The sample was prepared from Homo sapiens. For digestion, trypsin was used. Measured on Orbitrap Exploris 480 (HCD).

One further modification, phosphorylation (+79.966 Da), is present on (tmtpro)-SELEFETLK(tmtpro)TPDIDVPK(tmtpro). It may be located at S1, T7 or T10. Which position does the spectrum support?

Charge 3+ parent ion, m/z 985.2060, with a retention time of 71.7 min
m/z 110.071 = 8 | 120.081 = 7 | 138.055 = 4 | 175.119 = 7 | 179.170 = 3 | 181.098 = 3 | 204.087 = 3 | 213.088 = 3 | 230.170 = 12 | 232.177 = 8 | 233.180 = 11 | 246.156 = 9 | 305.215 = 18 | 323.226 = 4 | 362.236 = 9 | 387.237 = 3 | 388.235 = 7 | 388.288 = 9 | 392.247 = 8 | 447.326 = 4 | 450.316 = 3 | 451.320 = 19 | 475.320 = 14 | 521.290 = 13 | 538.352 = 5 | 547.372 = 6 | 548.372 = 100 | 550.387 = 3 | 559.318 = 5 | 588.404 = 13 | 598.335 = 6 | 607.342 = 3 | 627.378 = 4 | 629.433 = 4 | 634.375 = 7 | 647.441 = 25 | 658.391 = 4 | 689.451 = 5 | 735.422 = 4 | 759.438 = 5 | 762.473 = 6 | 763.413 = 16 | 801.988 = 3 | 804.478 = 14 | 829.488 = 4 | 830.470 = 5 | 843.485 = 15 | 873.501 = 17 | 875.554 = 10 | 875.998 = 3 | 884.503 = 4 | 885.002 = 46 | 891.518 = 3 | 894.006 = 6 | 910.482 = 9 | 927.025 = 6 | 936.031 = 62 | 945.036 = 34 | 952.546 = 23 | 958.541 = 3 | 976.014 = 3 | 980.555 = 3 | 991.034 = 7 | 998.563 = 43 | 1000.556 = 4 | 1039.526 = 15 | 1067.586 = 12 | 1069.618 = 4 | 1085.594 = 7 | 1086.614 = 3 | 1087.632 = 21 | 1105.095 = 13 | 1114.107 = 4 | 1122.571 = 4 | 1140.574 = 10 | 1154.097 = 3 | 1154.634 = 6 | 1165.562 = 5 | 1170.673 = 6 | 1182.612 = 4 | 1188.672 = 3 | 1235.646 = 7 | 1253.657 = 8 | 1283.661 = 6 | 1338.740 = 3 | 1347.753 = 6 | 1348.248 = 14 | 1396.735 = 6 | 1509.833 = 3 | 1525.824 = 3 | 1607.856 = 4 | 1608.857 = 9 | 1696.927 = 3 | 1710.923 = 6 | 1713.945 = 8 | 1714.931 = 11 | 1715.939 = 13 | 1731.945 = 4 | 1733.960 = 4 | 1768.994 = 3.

The modification must be on T10, not on T7, to fit b9++ at 843.485, b7 at 1140.574 and b8 at 1253.657. Judged by b4 at 763.413, b9++ at 843.485 and b6 at 1039.526, the fit is to T10 and not to S1. The position is T10, as in (tmtpro)-SELEFETLK(tmtpro)T(ph)PDIDVPK(tmtpro).

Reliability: almost certain, 99%
Assigned peaks:
451.320,y1
548.372,y2
647.441,y3
762.473,y4
875.554,y5
1087.632,y7
392.247,b1
521.290,b2
634.375,b3
763.413,b4
910.482,b5
1039.526,b6
1140.574,b7
1253.657,b8
843.485,b9++
1154.097,b14++
629.433,y3-H2O
1069.618,y7-H2O
1170.673,y8-H3PO4
801.988,y9-H3PO4++
1122.571,b7-H2O
1235.646,b8-H2O
1768.994,b10-H3PO4
885.002,b10-H3PO4++
991.034,b12-H3PO4++
1105.095,b14-H3PO4++
1154.634,b15-H3PO4++
735.422,a4
952.546,prec-H3PO4+++
213.088,int. PD
120.081,imm(F)
305.215,cleaved tag